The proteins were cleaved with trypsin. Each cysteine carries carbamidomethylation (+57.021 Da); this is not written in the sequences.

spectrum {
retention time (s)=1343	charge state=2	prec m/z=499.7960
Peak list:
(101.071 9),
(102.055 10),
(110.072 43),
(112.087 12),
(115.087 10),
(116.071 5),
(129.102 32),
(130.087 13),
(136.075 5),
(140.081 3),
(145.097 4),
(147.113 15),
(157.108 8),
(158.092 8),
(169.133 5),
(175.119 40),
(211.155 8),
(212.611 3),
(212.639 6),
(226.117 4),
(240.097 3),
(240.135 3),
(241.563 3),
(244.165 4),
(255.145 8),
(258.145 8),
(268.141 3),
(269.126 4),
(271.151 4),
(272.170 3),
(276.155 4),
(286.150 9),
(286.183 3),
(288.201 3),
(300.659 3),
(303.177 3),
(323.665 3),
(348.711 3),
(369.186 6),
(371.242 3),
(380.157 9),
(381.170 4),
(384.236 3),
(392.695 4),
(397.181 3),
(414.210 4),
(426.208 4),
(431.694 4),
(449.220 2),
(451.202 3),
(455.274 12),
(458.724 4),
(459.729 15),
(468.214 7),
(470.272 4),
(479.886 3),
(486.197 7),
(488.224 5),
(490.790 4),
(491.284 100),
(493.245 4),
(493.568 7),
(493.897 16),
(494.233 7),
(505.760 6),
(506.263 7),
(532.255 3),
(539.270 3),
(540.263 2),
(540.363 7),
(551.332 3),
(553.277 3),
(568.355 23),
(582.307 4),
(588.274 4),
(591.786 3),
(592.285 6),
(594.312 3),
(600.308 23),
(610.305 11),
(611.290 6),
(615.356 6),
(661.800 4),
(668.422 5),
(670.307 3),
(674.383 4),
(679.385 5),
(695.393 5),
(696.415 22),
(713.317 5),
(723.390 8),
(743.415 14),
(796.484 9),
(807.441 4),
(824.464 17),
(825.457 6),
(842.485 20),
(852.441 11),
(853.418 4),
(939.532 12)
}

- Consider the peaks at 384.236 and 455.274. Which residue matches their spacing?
  For a gap of 71.038, the match is alanine (A), with residue mass 71.037.

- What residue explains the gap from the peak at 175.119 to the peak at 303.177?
  The peaks are 128.058 apart, matching glutamine (Q) with residue mass 128.059.

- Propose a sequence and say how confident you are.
  - RVQALQQR, 99%

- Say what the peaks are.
  175.119 is y1 | 303.177 is y2 | 615.356 is y5 | 743.415 is y6 | 842.485 is y7 | 384.236 is b3 | 455.274 is b4 | 568.355 is b5 | 696.415 is b6 | 348.711 is b6^2 | 824.464 is b7 | 157.108 is y1-H2O | 158.092 is y1-NH3 | 286.150 is y2-NH3 | 414.210 is y3-NH3 | 825.457 is y7-NH3 | 551.332 is b5-NH3 | 679.385 is b6-NH3 | 807.441 is b7-NH3 | 540.363 is a5 | 668.422 is a6 | 796.484 is a7 | 490.790 is p-H2O^2 | 491.284 is p-NH3^2 | 101.071 is immonium Q | 112.087 is immonium R-NH3

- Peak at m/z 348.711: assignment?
  The signal at m/z 348.711 corresponds to b6^2, namely the first 6 residues (RVQALQ), charge 2+.

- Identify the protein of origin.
  cGMP-dependent 3',5'-cyclic phosphodiesterase (Pde2a, Q922S4), residues 188 to 195; it is shared, with other genes numbering 1.

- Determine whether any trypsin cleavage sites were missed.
  1; cleavage was missed after R1.